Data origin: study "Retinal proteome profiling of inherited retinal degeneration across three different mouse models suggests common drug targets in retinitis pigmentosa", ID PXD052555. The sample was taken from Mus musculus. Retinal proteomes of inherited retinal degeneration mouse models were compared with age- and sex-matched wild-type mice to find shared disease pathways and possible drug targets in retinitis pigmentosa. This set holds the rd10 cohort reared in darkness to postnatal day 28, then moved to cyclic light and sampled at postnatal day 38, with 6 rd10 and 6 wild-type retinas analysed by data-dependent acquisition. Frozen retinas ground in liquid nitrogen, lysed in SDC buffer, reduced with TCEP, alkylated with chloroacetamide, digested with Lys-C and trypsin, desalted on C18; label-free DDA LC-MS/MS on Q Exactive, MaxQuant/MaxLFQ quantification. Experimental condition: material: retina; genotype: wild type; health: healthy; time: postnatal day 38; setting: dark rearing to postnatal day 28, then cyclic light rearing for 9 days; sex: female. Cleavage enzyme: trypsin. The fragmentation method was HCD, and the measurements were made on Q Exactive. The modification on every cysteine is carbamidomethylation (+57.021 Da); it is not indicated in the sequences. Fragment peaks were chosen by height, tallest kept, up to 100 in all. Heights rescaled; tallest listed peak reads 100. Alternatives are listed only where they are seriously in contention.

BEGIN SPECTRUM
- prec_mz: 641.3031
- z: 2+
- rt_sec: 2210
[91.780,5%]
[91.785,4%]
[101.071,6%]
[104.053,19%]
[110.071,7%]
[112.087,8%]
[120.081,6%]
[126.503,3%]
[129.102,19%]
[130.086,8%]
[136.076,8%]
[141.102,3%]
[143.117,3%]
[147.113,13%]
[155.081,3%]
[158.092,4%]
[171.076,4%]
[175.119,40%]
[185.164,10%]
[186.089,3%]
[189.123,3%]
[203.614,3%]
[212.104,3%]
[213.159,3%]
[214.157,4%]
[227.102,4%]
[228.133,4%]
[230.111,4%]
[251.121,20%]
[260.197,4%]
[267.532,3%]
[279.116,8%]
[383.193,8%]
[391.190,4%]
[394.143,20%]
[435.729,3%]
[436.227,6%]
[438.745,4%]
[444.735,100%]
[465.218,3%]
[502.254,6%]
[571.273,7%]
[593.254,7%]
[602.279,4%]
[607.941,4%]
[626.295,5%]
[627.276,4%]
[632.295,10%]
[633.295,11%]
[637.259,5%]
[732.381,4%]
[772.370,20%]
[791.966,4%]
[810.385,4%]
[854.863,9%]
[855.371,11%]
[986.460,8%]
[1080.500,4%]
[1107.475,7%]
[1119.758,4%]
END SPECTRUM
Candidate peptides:
  MFDVGGQRSER (confidence 95%)
Modified residues: none
Theoretical neutral mass: 1280.5932 Da
Precursor error: -1.2 ppm
Cleavages seen: 5 of 10
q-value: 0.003
Observed mass: 1280.592 Da
Order not fixed by the main ion series: M1-F2, V4-G5, G6-R8, S9-E10
Identified fragments: y8++ (444.735); y1 (175.119); b3 (394.143); y7-NH3 (772.370); a2 (251.121); immonium M (104.053); prec-H2O++ (632.295); y9-NH3 (986.460); immonium R-NH3 (112.087); b2 (279.116); b10 (1107.475); immonium Q (101.071); immonium F (120.081); y9++ (502.254); y8-NH3++ (436.227); y1-NH3 (158.092); y6 (732.381); y3 (391.190); y8-H2O++ (435.729); internal GQ (186.089)